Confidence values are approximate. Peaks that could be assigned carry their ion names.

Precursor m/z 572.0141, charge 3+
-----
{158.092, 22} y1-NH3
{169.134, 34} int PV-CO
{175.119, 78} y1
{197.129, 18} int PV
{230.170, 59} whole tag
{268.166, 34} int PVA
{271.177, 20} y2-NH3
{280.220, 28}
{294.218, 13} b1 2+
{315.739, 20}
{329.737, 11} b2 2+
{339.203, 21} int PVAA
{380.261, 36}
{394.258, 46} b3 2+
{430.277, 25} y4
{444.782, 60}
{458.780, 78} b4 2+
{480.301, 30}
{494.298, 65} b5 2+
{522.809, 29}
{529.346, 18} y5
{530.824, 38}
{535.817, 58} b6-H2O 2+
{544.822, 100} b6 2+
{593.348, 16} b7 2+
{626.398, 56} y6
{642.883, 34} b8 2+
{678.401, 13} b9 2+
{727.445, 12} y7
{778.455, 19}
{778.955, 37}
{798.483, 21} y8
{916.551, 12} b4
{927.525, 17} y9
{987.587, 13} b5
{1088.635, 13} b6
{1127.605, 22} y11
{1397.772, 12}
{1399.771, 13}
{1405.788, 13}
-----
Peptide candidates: {"[TMT6plex]-K[TMT6plex]AEEATPVAALR": "confident, 99%"}
PTMs: a TMT 6/10/11-plex tag on the N-terminus and a TMT 6/10/11-plex tag on K1
Chemical formula: C70[13C]8H134N18[15N]2O22
Calculated monoisotopic mass: 1713.0191 Da
Precursor error: +0.8 ppm
Neutral mass: 1713.020 Da
Stretches of unproven order: A10-L11

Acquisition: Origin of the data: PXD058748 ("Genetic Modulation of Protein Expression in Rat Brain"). organism=Rattus norvegicus. Digestion of the proteins employed trypsin. MS2 spectra: HCD, acquired on Orbitrap Fusion.